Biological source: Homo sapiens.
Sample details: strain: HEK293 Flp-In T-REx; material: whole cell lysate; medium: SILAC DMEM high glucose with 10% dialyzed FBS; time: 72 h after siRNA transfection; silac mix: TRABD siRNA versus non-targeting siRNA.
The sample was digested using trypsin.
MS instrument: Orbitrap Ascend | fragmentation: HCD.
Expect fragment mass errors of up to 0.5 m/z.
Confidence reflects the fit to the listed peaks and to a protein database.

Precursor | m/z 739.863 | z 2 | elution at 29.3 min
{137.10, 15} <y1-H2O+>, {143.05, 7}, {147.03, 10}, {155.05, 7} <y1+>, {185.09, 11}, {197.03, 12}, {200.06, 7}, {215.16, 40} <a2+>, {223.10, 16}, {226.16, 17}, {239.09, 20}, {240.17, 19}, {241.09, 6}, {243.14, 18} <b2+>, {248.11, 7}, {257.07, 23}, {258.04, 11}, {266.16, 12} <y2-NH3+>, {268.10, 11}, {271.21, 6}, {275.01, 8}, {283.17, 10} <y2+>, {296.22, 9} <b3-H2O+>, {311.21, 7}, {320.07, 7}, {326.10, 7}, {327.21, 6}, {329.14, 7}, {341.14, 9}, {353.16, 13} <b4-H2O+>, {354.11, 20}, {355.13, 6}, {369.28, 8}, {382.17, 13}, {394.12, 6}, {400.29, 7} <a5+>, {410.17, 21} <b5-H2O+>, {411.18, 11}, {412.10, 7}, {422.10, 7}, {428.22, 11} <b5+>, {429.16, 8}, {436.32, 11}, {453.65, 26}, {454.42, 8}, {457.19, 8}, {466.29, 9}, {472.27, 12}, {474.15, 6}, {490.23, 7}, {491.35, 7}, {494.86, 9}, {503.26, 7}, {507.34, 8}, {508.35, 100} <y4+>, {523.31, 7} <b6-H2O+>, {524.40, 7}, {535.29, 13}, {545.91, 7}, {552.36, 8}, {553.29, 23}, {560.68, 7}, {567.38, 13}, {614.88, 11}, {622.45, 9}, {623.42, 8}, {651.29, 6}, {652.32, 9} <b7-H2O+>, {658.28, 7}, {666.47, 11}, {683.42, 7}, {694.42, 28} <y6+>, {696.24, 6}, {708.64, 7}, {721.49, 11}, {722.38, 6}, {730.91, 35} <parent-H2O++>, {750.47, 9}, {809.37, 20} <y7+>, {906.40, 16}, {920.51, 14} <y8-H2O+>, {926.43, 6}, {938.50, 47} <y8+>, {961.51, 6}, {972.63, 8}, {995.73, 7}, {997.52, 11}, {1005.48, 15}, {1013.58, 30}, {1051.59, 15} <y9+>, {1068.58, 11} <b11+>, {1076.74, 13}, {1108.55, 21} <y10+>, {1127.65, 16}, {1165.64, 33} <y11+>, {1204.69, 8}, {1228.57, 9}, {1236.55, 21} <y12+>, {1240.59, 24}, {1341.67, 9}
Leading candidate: ELAGGLEDGEPQQK[+8.0142] (prob. 0.99)
PTMs: a heavy SILAC label on K14 | Formula: C55[13C]6H99N15[15N]2O25 | Calculated monoisotopic mass: 1477.7140 Da | Protein: Zinc phosphodiesterase ELAC protein 2 (ELAC2, Q9BQ52) | Observed mass: 1477.711 Da | Order not fixed by the main ion series: E1-L2, G9-E10